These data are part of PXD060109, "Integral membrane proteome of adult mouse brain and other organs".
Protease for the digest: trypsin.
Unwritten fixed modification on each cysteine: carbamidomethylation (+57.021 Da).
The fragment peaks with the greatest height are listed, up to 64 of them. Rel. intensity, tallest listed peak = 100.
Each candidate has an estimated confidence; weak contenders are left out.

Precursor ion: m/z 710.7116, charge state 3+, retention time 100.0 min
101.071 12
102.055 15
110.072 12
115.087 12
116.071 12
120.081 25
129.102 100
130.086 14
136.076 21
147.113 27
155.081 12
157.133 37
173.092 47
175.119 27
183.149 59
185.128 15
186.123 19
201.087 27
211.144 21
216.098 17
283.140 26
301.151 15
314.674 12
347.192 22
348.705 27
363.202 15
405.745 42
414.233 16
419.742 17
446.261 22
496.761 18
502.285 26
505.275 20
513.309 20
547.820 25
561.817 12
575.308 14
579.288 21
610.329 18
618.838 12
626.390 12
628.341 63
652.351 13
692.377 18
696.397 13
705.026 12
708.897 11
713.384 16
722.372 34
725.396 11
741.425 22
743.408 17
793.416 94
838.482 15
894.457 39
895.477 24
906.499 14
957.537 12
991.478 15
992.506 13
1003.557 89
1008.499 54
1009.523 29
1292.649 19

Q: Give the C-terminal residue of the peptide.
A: Lysine, written K.

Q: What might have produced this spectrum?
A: LRKDDPIGNLNTAFEVAEK
Match confidence: very strong, 99%
Other possibilities: none in contention

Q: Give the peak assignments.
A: 102.055 [imm(E)]; 120.081 [imm(F)]; 129.102 [y1-H2O]; 130.086 [y1-NH3]; 147.113 [y1]; 155.081 [int(TA-H2O)]; 173.092 [int(TA)]; 183.149 [int(PI-CO)]; 201.087 [int(AE)]; 211.144 [int(PI)]; 216.098 [int(NT)]; 314.674 [b5^2]; 347.192 [y3]; 363.202 [b6^2]; 419.742 [b7^2]; 446.261 [y4]; 496.761 [b9-NH3^2]; 505.275 [b9^2]; 513.309 [b4]; 561.817 [b10^2]; 575.308 [y5]; 610.329 [b5-H2O]; 618.838 [b11^2]; 628.341 [b5]; 722.372 [y6]; 725.396 [b6]; 793.416 [y7]; 838.482 [b7]; 894.457 [y8]; 991.478 [y9-NH3]; 992.506 [b18^2]; 1008.499 [y9]; 1292.649 [y12]

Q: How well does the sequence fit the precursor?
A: Theoretical m/z = 710.7112, thus error = +0.6 ppm.

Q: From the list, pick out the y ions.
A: y1, y3, y4, y5, y6, y7, y8, y9 and y12.

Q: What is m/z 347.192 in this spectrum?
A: The peak at m/z 347.192 is assigned to y3, which represents the last 3 residues (AEK), charge 1+.

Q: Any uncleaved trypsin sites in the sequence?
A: After R2 and K3; 2 in total.